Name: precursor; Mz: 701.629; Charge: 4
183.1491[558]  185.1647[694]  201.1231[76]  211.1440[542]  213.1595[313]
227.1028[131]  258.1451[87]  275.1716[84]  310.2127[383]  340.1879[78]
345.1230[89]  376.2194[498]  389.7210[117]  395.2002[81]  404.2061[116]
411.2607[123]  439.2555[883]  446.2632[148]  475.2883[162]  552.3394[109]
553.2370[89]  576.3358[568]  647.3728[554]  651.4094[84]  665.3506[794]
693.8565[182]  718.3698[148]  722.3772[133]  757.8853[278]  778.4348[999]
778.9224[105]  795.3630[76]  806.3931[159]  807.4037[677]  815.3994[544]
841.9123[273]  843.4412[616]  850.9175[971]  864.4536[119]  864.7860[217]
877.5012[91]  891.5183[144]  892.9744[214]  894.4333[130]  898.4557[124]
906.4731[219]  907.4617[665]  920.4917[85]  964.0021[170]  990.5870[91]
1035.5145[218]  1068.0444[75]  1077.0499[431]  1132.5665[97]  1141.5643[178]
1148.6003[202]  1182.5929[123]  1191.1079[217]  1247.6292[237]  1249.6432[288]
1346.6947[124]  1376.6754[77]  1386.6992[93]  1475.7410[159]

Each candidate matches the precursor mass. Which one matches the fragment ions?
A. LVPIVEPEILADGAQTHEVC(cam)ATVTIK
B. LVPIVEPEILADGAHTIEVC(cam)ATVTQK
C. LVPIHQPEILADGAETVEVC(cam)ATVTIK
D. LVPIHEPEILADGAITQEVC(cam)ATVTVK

B
The matched b and y ions number 20 for A, 28 for B, 7 for C and 10 for D.

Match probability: 99%
Labelled peaks: y2 +QK at 275.1716; y3 +T at 376.2194; y4 +V at 475.2883; y5 +T at 576.3358; y6 +A at 647.3728; y7 +C(cam) at 807.4037; y7++ at 404.2061; y8 +V at 906.4731; y9 +E at 1035.5145; y10 +I at 1148.6003; y11 +T at 1249.6432; y12 +H at 1386.6992; y12++ at 693.8565; y14++ +GA at 757.8853; y15++ +D at 815.3994; y16++ +A at 850.9175; y17++ +L at 907.4617; y18++ +I at 964.0021; y20++ +PE at 1077.0499; y20+++ at 718.3698; y21++ +E at 1141.5643; y22++ +V at 1191.1079; y24+++ +PI at 864.4536; b2 +LV at 213.1595; b3 +P at 310.2127; b6 +IVE at 651.4094; b8 +PE at 877.5012; b9 +I at 990.5870; y2-NH3 at 258.1451; y7-H2O++ at 395.2002; y15-H2O++ at 806.3931; y16-H2O++ at 841.9123; y17-H2O++ at 898.4557; y20-H2O++ at 1068.0444; y21-H2O++ at 1132.5665; y22-NH3++ at 1182.5929; a2 at 185.1647; int(PI-CO) at 183.1491; int(TV) at 201.1231; int(PI) at 211.1440; int(EP) at 227.1028; int(PEI) at 340.1879; int(PIVE) at 439.2555; int(PIVEPE) at 665.3506; y24+++ M+1 at 864.7860